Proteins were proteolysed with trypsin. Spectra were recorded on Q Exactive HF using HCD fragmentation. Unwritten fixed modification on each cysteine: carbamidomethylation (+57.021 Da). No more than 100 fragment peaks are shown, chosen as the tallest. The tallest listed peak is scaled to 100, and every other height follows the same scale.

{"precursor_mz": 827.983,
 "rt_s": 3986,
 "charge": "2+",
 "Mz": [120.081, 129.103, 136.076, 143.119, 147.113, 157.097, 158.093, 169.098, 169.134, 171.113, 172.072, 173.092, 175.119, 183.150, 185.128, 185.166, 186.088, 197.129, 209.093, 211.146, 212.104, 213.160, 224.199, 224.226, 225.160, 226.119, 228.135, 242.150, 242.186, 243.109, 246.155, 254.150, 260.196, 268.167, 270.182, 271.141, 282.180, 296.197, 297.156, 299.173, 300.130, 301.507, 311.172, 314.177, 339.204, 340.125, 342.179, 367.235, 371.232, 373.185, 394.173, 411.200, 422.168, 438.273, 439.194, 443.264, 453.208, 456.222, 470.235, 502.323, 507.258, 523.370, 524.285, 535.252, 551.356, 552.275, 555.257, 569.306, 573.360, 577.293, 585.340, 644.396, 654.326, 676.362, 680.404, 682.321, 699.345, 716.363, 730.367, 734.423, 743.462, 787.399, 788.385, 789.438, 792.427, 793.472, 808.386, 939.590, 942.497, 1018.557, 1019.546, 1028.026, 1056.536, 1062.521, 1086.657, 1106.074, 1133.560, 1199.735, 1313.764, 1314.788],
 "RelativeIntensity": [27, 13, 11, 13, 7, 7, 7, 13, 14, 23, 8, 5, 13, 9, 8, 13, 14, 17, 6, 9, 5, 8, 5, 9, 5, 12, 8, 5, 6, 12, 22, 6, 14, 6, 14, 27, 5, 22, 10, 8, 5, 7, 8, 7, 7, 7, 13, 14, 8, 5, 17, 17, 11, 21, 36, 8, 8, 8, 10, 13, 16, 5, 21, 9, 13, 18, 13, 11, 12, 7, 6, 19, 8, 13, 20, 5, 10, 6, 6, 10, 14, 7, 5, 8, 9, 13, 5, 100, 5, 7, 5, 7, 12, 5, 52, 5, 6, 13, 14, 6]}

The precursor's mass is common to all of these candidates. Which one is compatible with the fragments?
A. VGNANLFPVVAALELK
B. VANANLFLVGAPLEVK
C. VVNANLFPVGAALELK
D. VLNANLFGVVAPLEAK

The answer is A, VGNANLFPVVAALELK. Matched b and y ions: 16 for A, 3 for B, 5 for C and 2 for D.

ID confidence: 99%
Peak labels:
- 147.113: y1
- 260.196: y2
- 502.323: y4
- 573.360: y5
- 644.396: y6
- 743.462: y7
- 939.590: y9
- 1086.657: y10
- 1199.735: y11
- 1313.764: y12
- 157.097: b2
- 271.141: b3
- 342.179: b4
- 456.222: b5
- 569.306: b6
- 716.363: b7
- 242.186: y2-18
- 371.232: y3-18
- 439.194: b5-17
- 552.275: b6-17
- 699.345: b7-17
- 129.103: a2
- 242.150: internal VAA
- 243.109: internal GNA
- 270.182: internal VVA
- 296.197: internal PVV
- 299.173: internal ANL
- 300.130: internal NAN
- 367.235: internal PVVA
- 438.273: internal PVVAA
- 443.264: internal FPVV
- 551.356: internal PVVAAL
- 120.081: immonium F